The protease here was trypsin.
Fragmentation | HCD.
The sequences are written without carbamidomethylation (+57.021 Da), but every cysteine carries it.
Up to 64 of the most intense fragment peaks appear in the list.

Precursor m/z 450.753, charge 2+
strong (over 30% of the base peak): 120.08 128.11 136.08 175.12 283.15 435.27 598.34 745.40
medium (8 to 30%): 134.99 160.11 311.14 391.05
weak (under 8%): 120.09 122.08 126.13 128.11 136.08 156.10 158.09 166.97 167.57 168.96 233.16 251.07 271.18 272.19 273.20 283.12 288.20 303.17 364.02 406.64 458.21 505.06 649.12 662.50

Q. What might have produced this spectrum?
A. (ac)-IFYFLR
ID confidence: 0.99

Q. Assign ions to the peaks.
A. 598.34 = y4 | 120.08 = F immonium | 745.40 = y5 | 435.27 = y3 | 128.11 = a1 | 283.15 = int. FY-CO | 136.08 = Y immonium | 175.12 = y1 | 311.14 = int. FY | 288.20 = y2 | 303.17 = b2 | 458.21 = int. FYF | 271.18 = y2-NH3 | 156.10 = b1 | 158.09 = y1-NH3